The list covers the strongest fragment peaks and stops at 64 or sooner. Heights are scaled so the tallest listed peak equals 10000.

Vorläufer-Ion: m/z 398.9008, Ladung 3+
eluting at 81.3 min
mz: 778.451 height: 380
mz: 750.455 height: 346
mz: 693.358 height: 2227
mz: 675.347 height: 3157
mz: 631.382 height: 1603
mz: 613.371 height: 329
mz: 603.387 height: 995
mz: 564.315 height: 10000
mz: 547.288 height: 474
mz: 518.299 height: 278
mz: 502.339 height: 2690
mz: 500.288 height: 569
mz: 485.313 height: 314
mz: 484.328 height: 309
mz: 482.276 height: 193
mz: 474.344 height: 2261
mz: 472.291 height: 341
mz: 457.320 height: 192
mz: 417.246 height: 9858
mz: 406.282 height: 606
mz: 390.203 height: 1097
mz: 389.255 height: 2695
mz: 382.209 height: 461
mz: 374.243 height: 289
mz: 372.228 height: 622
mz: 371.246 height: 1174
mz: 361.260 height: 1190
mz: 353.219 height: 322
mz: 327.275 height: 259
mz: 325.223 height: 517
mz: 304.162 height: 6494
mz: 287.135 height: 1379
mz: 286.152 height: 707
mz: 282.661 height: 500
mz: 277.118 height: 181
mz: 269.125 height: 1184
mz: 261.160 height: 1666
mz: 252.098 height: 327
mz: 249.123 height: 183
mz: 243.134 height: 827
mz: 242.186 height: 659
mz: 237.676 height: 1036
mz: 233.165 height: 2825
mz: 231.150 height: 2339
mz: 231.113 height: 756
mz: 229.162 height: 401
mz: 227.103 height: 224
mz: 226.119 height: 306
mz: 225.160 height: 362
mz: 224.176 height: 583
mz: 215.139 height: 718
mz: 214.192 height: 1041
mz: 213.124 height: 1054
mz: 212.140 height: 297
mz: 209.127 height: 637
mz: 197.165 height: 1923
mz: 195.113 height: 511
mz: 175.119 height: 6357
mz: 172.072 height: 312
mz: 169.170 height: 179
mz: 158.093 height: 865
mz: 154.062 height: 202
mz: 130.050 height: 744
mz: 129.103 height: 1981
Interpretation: KIFIEFLER (confidence 0.99)
Modifications: none; Formula: C58H91N13O14; Error: -0.2 ppm; Matched intensity: 80%; Bonds covered: 7 of 8
Peak annotations:
158.093 → y1-NH3
175.119 → y1
209.127 → y3++
214.192 → a2
215.139 → internal-IE-CO
224.176 → b2-H2O
225.160 → b2-NH3
233.165 → internal-IF-CO
242.186 → b2
243.134 → internal-IE
249.123 → internal-EF-CO
261.160 → internal-IF
277.118 → internal-EF
282.661 → y4++
286.152 → y2-H2O
287.135 → y2-NH3
304.162 → y2
361.260 → a3
371.246 → b3-H2O
372.228 → b3-NH3
374.243 → internal-IFI
389.255 → b3
390.203 → internal-FIE
417.246 → y3
474.344 → a4
484.328 → b4-H2O
485.313 → b4-NH3
502.339 → b4
547.288 → y4-NH3
564.315 → y4
603.387 → a5
613.371 → b5-H2O
631.382 → b5
675.347 → y5-H2O
693.358 → y5
750.455 → a6
778.451 → b6

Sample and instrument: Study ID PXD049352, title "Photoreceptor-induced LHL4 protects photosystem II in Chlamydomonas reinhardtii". Source species: Chlamydomonas reinhardtii. The proteins underwent trypsin digestion. The spectra were recorded on Orbitrap Exploris 480.